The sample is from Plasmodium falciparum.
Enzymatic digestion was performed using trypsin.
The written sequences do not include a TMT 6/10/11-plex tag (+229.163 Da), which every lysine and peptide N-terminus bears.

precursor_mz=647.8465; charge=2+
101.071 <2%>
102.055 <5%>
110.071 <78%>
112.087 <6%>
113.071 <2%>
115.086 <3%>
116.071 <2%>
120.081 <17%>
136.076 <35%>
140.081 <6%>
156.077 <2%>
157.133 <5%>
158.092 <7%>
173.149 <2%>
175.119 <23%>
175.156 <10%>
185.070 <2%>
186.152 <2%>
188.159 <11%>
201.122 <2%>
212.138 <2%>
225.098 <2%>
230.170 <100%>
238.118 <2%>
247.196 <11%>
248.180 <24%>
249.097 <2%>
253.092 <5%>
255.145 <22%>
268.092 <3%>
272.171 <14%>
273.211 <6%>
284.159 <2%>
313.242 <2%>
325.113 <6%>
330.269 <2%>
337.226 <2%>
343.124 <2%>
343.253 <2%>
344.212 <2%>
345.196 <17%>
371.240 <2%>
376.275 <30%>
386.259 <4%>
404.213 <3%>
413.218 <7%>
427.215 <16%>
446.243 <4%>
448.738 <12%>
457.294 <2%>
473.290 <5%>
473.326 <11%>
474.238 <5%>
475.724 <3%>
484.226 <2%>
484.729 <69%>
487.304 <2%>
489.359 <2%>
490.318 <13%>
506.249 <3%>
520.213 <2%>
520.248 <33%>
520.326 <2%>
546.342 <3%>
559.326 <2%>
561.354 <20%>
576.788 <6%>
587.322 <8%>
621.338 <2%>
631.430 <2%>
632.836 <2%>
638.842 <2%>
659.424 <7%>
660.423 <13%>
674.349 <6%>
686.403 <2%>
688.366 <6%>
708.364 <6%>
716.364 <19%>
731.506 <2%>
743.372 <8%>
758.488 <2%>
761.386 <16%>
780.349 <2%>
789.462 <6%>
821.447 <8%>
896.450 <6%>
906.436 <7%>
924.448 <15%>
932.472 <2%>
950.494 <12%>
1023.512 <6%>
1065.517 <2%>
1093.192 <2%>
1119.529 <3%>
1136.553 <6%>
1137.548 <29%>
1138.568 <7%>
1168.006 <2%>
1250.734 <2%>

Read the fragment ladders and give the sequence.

For precursor m/z 647.8465 and charge 2+: neutral mass 1293.678 Da.

Reading from the C-terminal end, the y series starts at water plus a proton (19.018):
y1 175.119: +156.101 = R
y2 272.171: +97.052 = P
y3 371.240: +99.069 = V
y5 621.338: +250.098 = a gap that may be S + Y (this step gives no order)
y6 708.364: +87.026 = S
y7 821.447: +113.083 = L/I
y8 950.494: +129.047 = E
Last y ion to MH+: 344.19 = D with the terminal +229.16

The b series goes from the N-terminus, and its starting value is a proton (1.007):
b1 345.196: +344.189 = D with the terminal +229.16
b2 474.238: +129.042 = E
b3 587.322: +113.084 = L/I
b4 674.349: +87.027 = S
b5 761.386: +87.037 = S
b6 924.448: +163.062 = Y
b7 1023.512: +99.064 = V
Going from the last b ion to the whole peptide (MH+ minus water): 253.16 = a gap that may be P + R (this step gives no order)

Matched peptide: DELSSYVPR. Calculated mass: 1293.677 Da. Telling L from I takes more than these masses.

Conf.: very strong, 99%
Fragment ions:
y1: 175.12
y2: 272.17
y3: 371.24
y5: 621.34
y6: 708.36
y7: 821.45
y8: 950.49
b1: 345.20
b2: 474.24
b3: 587.32
b4: 674.35
b5: 761.39
b6: 924.45
b7: 1023.51
y1-NH3: 158.09
y2-NH3: 255.15
b5-H2O: 743.37
b6-H2O: 906.44
a2: 446.24
a3: 559.33
a6: 896.45
prec-H2O^2+: 638.84
imm E: 102.06
imm R-NH3: 112.09
imm Y: 136.08
tag ion: 230.17